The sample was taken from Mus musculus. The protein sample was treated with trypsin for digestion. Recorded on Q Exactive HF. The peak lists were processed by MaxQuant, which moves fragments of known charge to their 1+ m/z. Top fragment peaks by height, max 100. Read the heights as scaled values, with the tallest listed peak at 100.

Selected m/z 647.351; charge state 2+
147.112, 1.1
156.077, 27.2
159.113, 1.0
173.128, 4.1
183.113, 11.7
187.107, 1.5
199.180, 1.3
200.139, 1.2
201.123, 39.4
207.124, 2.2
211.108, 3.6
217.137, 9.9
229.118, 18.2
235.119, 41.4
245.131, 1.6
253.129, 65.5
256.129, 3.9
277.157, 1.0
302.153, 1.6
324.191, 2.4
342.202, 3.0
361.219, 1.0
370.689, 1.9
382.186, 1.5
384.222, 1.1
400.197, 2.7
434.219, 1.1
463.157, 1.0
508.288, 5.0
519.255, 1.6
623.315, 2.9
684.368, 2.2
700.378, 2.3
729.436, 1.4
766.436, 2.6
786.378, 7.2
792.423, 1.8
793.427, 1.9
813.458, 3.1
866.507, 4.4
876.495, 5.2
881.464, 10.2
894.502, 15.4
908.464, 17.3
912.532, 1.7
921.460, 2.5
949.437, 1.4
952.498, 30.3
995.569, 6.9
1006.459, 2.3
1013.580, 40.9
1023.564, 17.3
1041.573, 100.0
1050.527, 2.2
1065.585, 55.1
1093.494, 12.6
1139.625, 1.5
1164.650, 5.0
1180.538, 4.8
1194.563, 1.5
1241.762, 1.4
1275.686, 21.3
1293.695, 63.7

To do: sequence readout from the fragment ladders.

The uncharged mass of the precursor at m/z 647.351 (2+) is 1292.687 Da.

y series read C-terminus first; origin at water plus a proton (19.018):
y1 156.077: +137.059 = H
y2 253.129: +97.052 = P
y3 400.197: +147.068 = F
y 766.436: +366.239 = a gap of unknown composition
y 881.464: +115.028 = D
y 952.498: +71.034 = A
y 1065.585: +113.087 = L/I
y 1164.650: +99.065 = V
The gap from the last y ion to the whole peptide (MH+) is 129.04, which corresponds to E

The b series goes from the N-terminus, and its starting value is a proton (1.007):
b2 229.118: +228.111 = a gap that fits D + L/I, or E + V, or M + P (order open)
b3 342.202: +113.084 = L/I
b 684.368: +342.166 = a gap that fits R + W (order open)
b 894.502: +210.134 = a gap that fits L/I + P (order open)
b 1041.573: +147.071 = F
How far from the last b ion to MH+ minus water? 234.11 = a gap that fits A + Y, or F + S, or H + P (order open)

Given the precursor mass, the b ion at 684.368 and the y ion at 766.436 break bonds that are 156.10 apart: R

Result: EVLADR{210.134}FPH, incomplete where a mass is shown. I and L are not distinguished.

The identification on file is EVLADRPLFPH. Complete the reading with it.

Gap 210.134 -> PL (210.137)
Calculated mass 1292.688 Da; observed 1292.687 Da.

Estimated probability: 99%
What each peak is: 156.08: y1, 253.13: y2, 400.20: y3, 766.44: y6, 881.46: y7, 952.50: y8, 1065.59: y9, 1164.65: y10, 229.12: b2, 342.20: b3, 684.37: b6, 894.50: b8, 1041.57: b9, 235.12: y2-H2O, 382.19: y3-H2O, 211.11: b2-H2O, 324.19: b3-H2O, 876.50: b8-H2O, 1023.56: b9-H2O, 201.12: a2, 866.51: a8, 1013.58: a9, 1293.70: p